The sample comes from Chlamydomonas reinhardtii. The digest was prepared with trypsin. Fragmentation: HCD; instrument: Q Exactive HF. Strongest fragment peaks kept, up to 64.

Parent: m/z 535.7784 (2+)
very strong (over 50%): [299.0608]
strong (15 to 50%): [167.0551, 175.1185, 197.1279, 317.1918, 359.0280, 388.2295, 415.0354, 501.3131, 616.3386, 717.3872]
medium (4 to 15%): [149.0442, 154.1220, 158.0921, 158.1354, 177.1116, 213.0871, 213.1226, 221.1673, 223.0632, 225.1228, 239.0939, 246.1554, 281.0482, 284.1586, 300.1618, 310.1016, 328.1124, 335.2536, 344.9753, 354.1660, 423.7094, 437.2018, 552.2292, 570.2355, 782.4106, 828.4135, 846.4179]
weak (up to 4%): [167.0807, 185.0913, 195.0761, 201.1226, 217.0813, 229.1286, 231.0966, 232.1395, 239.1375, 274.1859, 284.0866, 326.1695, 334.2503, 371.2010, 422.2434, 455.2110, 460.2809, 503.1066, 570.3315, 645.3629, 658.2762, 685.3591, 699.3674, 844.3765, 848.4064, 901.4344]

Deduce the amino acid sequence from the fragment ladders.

The neutral mass of the precursor (m/z 535.7784, 2+) is 1069.542 Da.

y ladder (C-terminus first), start = water + proton (19.018):
y1 175.1185: +156.1007 = R
y2 246.1554: +71.0369 = A
y3 317.1918: +71.0364 = A
y4 388.2295: +71.0377 = A
y5 501.3131: +113.0836 = L/I
y6 616.3386: +115.0255 = D
y7 717.3872: +101.0486 = T
Final y -> MH+: 353.16 = a gap, left open

b ladder (N-terminus first), start = proton (1.007):
b? 225.1228: +224.1155 = a gap, left open
b? 354.1660: +129.0432 = E
b? 455.2110: +101.0450 = T
b? 570.2355: +115.0245 = D

Partial sequence: (224.1155 Da)ETDLAAAR. I and L are not distinguished.

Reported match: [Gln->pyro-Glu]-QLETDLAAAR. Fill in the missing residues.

224.1155 Da is [Gln->pyro-Glu]-QL, whose residues add up to 224.116.
Peptide mass: 1069.540 Da (calculated).

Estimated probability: 99%
Labelled peaks: {"158.0921": "y1-NH3", "175.1185": "y1", "197.1279": "a2", "213.0871": "int(ET-H2O)", "217.0813": "int(TD)", "225.1228": "b2", "229.1286": "y2-NH3", "231.0966": "int(ET)", "246.1554": "y2", "317.1918": "y3", "326.1695": "a3", "354.1660": "b3", "371.2010": "y4-NH3", "388.2295": "y4", "437.2018": "b4-H2O", "455.2110": "b4", "501.3131": "y5", "552.2292": "b5-H2O", "570.2355": "b5", "616.3386": "y6", "717.3872": "y7", "828.4135": "y8-H2O"}